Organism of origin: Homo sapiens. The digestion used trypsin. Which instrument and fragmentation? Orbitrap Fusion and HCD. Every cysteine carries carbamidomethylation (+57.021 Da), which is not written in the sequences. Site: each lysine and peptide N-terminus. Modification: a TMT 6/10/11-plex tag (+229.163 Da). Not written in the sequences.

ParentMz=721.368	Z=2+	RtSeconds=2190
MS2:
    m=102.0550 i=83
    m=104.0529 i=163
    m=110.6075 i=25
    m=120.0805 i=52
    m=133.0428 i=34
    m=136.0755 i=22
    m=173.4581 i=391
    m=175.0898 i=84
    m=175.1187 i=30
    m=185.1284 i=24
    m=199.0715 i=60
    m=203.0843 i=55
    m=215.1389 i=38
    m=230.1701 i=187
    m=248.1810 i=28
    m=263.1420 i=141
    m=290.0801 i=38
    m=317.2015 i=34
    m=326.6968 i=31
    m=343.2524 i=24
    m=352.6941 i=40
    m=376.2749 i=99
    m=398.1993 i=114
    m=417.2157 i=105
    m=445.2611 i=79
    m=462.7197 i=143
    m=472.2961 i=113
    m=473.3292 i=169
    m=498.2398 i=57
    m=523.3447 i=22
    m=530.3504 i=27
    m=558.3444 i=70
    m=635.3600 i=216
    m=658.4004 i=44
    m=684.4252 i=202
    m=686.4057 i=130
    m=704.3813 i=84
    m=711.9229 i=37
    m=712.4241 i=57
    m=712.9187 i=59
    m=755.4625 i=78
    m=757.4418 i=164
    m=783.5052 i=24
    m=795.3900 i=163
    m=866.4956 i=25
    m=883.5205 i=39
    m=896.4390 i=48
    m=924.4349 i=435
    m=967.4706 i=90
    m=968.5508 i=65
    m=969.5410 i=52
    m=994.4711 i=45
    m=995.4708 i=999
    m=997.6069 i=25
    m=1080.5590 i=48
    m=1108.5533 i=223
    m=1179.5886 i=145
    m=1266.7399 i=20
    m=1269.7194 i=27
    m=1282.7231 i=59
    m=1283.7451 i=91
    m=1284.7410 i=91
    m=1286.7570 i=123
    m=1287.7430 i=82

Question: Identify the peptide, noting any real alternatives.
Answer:
- LEYCEALAML - very strong, 99%

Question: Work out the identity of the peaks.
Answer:
102.0550	Imm-E
104.0529	Imm-M
133.0428	Imm-C(cam)
136.0755	Imm-Y
175.0898	internal-AM-CO
185.1284	internal-AL
203.0843	internal-AM
230.1701	cleaved tag
263.1420	y2
290.0801	internal-CE
343.2524	b1
472.2961	b2
635.3600	b3
795.3900	b4
896.4390	a5
924.4349	b5
967.4706	a6
995.4708	b6
1080.5590	a7
1108.5533	b7
1179.5886	b8